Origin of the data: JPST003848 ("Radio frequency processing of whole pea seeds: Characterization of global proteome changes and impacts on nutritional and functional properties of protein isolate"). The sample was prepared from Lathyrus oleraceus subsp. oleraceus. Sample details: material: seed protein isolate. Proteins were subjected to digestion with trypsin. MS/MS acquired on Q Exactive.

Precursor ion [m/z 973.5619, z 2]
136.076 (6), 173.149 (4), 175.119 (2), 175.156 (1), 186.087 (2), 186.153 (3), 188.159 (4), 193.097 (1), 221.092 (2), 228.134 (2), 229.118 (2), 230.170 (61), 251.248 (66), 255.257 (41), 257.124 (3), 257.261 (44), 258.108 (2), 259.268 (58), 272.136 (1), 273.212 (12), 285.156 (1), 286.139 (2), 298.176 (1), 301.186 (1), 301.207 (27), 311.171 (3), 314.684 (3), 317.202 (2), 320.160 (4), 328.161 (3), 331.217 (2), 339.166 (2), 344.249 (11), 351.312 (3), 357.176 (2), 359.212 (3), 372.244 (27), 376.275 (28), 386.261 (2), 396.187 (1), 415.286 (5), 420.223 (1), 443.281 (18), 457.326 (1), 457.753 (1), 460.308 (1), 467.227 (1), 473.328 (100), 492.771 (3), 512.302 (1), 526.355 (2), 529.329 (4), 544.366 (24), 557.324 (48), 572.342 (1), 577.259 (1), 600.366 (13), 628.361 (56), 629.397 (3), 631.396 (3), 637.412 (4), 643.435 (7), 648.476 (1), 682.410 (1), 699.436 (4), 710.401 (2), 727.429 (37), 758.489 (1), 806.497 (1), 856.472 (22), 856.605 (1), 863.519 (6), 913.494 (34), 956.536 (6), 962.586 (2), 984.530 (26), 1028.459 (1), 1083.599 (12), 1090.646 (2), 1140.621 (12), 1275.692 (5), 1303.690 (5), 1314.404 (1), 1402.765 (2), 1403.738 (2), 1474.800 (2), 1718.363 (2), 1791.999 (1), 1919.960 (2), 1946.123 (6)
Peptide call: [+229.1629]-AAANAVEGAVGYVAPK[+229.1629] (confident)
Molecular formula: C82[13C]8H146N20[15N]2O25
Calculated monoisotopic mass: 1945.1039 Da
Error: +2.8 ppm
Bond coverage: 15 of 15
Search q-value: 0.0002
Observed mass: 1945.109 Da
Assigned peaks: 376.275 y1 +K[+229.1629] | 473.328 y2 +P | 544.366 y3 +A | 643.435 y4 +V | 806.497 y5 +Y | 863.519 y6 +G | 962.586 y7 +V | 1090.646 y9 +GA | 301.207 b1 +[+229.1629]-A | 372.244 b2 +A | 443.281 b3 +A | 557.324 b4 +N | 628.361 b5 +A | 727.429 b6 +V | 856.472 b7 +E | 913.494 b8 +G | 984.530 b9 +A | 1083.599 b10 +V | 1140.621 b11 +G | 1303.690 b12 +Y | 526.355 y3-H2O | 710.401 b6-NH3 | 273.212 a1 | 344.249 a2 | 415.286 a3 | 529.329 a4 | 600.366 a5 | 699.436 a6 | 956.536 a9 | 1275.692 a12 | 1946.123 prec | 186.087 internal-AN | 193.097 internal-GY-CO | 221.092 internal-GY | 228.134 internal-GAV | 229.118 internal-VE | 257.124 internal-AAN | 258.108 internal-EGA | 285.156 internal-NAV | 286.139 internal-VEG | 320.160 internal-VGY | 328.161 internal-AANA | 357.176 internal-AVEG | 136.076 imm Y | 230.170 tag ion